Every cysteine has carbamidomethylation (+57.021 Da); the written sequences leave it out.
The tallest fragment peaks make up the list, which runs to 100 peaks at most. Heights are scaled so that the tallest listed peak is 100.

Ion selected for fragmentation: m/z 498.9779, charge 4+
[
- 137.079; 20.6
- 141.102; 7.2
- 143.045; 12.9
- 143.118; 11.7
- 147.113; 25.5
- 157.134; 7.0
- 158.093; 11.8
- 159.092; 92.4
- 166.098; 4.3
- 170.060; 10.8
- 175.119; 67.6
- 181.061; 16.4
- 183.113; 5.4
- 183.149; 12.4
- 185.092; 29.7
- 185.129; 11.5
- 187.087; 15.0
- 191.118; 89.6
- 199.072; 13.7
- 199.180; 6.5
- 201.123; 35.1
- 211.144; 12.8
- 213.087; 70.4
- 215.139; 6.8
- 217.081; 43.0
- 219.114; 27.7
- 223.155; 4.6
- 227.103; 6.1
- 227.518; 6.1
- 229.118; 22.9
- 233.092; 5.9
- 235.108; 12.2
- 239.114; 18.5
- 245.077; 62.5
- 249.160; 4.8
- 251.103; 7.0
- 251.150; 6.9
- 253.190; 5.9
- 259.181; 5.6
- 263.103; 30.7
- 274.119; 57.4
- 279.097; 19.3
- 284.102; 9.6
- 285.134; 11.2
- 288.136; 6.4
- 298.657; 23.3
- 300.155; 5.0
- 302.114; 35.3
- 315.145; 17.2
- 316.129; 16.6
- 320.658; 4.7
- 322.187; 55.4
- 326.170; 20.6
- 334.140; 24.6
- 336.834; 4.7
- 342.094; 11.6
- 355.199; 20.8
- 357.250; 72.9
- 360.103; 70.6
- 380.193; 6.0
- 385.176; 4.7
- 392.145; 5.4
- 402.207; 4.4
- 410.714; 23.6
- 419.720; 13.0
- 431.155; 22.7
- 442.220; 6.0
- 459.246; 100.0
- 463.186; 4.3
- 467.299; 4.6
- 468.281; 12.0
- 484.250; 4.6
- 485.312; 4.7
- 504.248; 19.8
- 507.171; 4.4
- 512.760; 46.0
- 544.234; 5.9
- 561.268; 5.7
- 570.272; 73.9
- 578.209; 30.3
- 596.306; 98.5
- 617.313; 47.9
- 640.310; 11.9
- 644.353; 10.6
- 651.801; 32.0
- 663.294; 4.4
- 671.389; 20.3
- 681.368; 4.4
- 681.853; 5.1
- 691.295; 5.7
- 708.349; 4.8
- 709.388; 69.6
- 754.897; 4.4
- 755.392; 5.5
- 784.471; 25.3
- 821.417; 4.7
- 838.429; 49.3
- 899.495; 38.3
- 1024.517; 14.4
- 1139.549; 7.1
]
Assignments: 175.12 -> y1 +R, 322.19 -> y2 +F, 459.25 -> y3 +H, 596.31 -> y4 +H, 298.66 -> y4 2+, 709.39 -> y5 +L, 355.20 -> y5 2+, 838.43 -> y6 +E, 419.72 -> y6 2+, 1024.52 -> y7 +W, 512.76 -> y7 2+, 1139.55 -> y8 +D, 570.27 -> y8 2+, 651.80 -> y9 2+ +Y, 708.35 -> y10 2+ +L, 219.11 -> b2 +AF, 334.14 -> b3 +D, 463.19 -> b4 +E, 578.21 -> b5 +D, 691.30 -> b6 +L, 158.09 -> y1-NH3, 442.22 -> y3-NH3, 410.71 -> y6-H2O 2+, 504.25 -> y7-NH3 2+, 561.27 -> y8-H2O 2+, 316.13 -> b3-H2O, 191.12 -> a2, 663.29 -> a6, 201.12 -> int(DL-CO), 217.08 -> int(DE-CO), 223.16 -> int(LH-CO), 229.12 -> int(DL), 235.11 -> int(FD-CO), 245.08 -> int(DE), 251.10 -> int(YD-CO), 251.15 -> int(LH), 263.10 -> int(FD), 274.12 -> int(DW-CO), 279.10 -> int(YD), 285.13 -> int(HF), 302.11 -> int(DW), 342.09 -> int(DED-H2O), 360.10 -> int(DED), 380.19 -> int(ELH), 392.15 -> int(FDE), 431.16 -> int(DWE), 507.17 -> int(FDED), 159.09 -> imm(W)
Assignment: AFDEDLYDWELHHFR
Posterior probability: 99%
Modified residues: none
Share of listed intensity explained: 68%
Cleavages seen: 13 of 14
Source protein: Phosphotransferase (MXAN_2042, Q1DAQ2)
Position in protein: 152-166
Species: Myxococcus xanthus
Observed mass: 1991.882 Da

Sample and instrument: Source species: Myxococcus xanthus DK 1622. Sample conditions: strain: DK1622 derivative. Proteins were cut into peptides with trypsin. Source instrument: Q Exactive.